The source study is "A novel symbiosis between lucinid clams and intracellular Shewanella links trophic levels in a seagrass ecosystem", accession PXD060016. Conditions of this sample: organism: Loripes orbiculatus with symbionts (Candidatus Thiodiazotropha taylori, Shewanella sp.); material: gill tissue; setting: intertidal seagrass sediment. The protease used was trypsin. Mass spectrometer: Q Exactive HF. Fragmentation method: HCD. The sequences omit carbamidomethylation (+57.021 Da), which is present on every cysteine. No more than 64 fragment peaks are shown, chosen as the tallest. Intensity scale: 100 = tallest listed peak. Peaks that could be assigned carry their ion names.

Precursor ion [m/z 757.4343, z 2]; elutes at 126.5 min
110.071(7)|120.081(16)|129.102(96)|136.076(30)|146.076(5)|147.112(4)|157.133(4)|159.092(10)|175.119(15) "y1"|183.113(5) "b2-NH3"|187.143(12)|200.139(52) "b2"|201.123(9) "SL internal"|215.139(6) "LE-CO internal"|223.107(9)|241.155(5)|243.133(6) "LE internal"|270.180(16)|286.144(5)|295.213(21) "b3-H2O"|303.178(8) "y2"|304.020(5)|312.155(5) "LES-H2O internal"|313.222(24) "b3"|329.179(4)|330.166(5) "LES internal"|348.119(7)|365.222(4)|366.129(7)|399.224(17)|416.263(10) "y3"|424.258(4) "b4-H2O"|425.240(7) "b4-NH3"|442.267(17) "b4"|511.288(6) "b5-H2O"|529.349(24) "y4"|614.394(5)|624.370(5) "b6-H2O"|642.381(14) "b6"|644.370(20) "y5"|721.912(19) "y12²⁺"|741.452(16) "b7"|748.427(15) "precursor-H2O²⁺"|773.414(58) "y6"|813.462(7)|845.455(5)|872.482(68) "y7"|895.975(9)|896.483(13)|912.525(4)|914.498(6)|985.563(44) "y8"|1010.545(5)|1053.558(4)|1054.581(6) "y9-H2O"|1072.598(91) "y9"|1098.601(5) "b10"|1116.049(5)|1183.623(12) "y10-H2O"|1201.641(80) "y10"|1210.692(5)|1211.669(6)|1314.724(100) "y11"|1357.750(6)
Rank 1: AKLESLVEDLIQR
Confidence: 0.99
Share of listed intensity explained: 70% | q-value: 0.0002 | Measured neutral mass: 1512.854 Da